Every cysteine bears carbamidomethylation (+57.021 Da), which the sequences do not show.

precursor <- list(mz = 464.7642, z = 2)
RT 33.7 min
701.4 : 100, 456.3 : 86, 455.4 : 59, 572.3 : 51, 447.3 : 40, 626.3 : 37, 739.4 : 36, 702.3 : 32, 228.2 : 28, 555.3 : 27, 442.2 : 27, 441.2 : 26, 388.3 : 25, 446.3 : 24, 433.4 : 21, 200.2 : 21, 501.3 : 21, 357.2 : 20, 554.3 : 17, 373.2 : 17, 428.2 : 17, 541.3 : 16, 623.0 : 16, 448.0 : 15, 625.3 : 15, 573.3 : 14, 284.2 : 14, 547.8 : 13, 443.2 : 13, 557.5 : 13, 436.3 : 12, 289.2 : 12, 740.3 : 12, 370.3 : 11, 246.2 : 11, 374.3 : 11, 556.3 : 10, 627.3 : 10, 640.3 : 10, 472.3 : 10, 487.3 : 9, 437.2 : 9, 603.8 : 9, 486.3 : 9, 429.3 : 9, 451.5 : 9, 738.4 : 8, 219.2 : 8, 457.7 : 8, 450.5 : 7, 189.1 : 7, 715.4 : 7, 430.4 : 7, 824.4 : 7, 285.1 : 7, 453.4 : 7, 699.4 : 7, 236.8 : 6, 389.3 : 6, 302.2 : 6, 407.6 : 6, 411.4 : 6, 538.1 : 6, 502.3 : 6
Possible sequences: {"NLEALVNR": "99%"}
PTMs: none
Formula: C39H69N13O13
Monoisotopic mass: 927.5138 Da
Precursor error: +0.1 ppm
Bond coverage: 5 of 7
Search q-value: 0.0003
Observed mass: 927.514 Da
Matched peaks: 200.2 a2 | 228.2 b2 | 289.2 y2 | 357.2 b3 | 388.3 y3 | 389.3 y3 iso1 | 428.2 b4 | 455.4 parent-H2O^2 | 501.3 y4 | 502.3 y4 iso1 | 541.3 b5 | 555.3 y5-NH3 | 556.3 y5-NH3 iso1 | 572.3 y5 | 573.3 y5 iso1 | 640.3 b6 | 701.4 y6 | 702.3 y6 iso1

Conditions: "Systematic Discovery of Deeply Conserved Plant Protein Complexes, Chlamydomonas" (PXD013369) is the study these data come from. The material is from Chlamydomonas reinhardtii. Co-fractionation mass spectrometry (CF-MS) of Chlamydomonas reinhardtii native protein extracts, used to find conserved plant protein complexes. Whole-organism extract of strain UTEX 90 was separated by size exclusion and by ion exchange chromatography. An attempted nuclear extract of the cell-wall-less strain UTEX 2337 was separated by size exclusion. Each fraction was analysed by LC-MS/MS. Conditions of this sample: run type: fraction series; material: whole cells; fraction: 50. The protease used was trypsin. These are CID spectra. Fragment tolerance: 0.5 m/z.